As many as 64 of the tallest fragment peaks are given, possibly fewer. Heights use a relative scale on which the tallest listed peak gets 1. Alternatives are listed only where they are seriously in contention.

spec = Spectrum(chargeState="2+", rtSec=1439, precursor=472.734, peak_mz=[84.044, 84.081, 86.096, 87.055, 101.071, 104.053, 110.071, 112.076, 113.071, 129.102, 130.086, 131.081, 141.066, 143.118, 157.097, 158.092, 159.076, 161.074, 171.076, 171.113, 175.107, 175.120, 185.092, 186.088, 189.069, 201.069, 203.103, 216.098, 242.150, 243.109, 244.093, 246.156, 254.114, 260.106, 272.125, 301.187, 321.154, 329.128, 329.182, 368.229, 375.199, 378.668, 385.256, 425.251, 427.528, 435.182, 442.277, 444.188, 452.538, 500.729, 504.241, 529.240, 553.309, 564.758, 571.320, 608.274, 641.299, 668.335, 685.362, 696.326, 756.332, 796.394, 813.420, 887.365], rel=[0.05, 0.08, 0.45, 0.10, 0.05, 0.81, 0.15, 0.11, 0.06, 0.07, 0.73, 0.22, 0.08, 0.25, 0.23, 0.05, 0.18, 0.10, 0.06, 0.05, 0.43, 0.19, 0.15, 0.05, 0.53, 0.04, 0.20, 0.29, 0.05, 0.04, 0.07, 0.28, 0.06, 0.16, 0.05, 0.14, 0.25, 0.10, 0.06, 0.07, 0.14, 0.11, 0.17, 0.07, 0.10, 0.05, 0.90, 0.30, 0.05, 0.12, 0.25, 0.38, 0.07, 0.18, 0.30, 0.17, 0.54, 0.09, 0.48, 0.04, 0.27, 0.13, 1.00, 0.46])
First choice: MGANEGPIR
ID confidence: secure
Runners-up: none in contention
Modifications: none | Formula: C38H65N13O13S | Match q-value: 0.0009
Fragment matches: y8 (813.420), y4 (442.277), immonium M (104.053), b2 (189.069), y6 (685.362), immonium L/I (86.096), y5 (571.320), internal-NE-CO (216.098), y1 (175.120), y3 (385.256), b3 (260.106), y8-NH3 (796.394), a2 (161.074), immonium N (87.055), y6-NH3 (668.335), y4-NH3 (425.251), y5-H2O (553.309), y3-NH3 (368.229), internal-NE (244.093), y1-NH3 (158.092), immonium E-H2O (84.044), internal-AN (186.088), internal-GAN (243.109)

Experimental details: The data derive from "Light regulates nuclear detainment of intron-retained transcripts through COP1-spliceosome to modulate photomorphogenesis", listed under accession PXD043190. The origin of the sample is Arabidopsis thaliana. Experimental condition: genotype: DCS1 overexpression (YFP tag); treatment: immunoprecipitation bait DCS1 (YFP tag). Proteins were digested with trypsin. Spectra were acquired by HCD fragmentation; the instrument was Orbitrap Fusion.